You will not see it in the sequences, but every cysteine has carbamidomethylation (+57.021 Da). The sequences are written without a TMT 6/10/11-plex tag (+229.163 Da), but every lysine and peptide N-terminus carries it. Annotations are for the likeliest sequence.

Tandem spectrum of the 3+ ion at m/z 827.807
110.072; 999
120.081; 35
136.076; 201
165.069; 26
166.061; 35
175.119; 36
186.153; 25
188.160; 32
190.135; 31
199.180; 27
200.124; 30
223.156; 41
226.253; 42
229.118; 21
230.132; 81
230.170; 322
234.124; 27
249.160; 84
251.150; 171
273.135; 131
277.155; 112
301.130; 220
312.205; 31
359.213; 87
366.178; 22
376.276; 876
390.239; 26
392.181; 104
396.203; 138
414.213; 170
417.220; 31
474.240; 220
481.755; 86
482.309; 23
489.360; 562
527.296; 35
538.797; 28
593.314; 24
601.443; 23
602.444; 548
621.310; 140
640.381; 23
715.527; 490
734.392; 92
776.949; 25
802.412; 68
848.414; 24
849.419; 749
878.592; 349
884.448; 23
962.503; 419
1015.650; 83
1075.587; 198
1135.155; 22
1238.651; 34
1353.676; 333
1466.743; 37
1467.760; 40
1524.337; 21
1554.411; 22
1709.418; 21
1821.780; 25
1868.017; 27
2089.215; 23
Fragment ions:
y1 +K	376.28
y2 +I	489.36
y3 +L	602.44
y4 +I	715.53
y5 +Y	878.59
y6 +H	1015.65
b1 +E	359.21
b2 +D	474.24
b3 +F	621.31
b4 +L	734.39
b5 +D	849.42
b6 +I	962.50
b7 +L	1075.59
b8 +Y	1238.65
b9 +D	1353.68
b11^2+ +IH	802.41
a3	593.31
int. IH-28	223.16
int. LD	229.12
int. LY-28	249.16
int. IH	251.15
int. HY-28	273.14
int. LY	277.16
int. HY	301.13
int. DIH	366.18
int. ILY	390.24
int. LYD	392.18
int. IHY	414.21
int. IHYI	527.30
H immonium	110.07
F immonium	120.08
Y immonium	136.08
cleaved tag	230.17
First choice: EDFLDILYDIHYILIK
Chance of being right: 0.99
Formula: C114[13C]8H187N21[15N]2O31; Theoretical neutral mass: 2480.3972 Da; Backbone bonds with an ion: 15 of 15; From protein: Laminin subunit alpha-2 (Lama2, Q60675); Species: Mus musculus; Order not fixed by the main ion series: none

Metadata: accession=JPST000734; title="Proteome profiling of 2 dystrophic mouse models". The sample was taken from Mus musculus. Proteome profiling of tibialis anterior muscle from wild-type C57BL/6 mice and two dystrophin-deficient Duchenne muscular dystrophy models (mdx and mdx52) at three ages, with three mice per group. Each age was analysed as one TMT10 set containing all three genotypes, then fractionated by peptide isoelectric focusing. Protease: trypsin. Recorded with HCD fragmentation (instrument: Q Exactive).